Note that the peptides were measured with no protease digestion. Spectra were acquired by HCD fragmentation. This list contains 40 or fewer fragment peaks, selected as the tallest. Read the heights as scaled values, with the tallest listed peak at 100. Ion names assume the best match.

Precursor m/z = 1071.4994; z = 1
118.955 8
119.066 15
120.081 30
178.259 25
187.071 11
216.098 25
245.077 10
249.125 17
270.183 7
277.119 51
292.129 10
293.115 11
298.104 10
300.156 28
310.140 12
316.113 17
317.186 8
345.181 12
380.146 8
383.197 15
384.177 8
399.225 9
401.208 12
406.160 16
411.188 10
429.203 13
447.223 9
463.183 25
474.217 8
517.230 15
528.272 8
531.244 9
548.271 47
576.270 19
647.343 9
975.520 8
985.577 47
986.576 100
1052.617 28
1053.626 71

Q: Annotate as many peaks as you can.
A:
310.140  y2
277.119  b2
406.160  b3
463.183  b4
576.270  b5
292.129  y2-18
249.125  a2
548.271  a5
270.183  internal-GLV
298.104  internal-EEG-18
300.156  internal-EGL
316.113  internal-EEG
399.225  internal-EGLV
120.081  F immonium

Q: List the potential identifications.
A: {"FEEGLVSQY": 0.99}

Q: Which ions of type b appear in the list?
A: b2, b3, b4 and b5.

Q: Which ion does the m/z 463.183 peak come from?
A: m/z 463.183 is labelled b4, which refers to the first 4 residues (FEEG), charge 1+.

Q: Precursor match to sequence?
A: theoretical_mz=1071.4993; error=+0.1 ppm.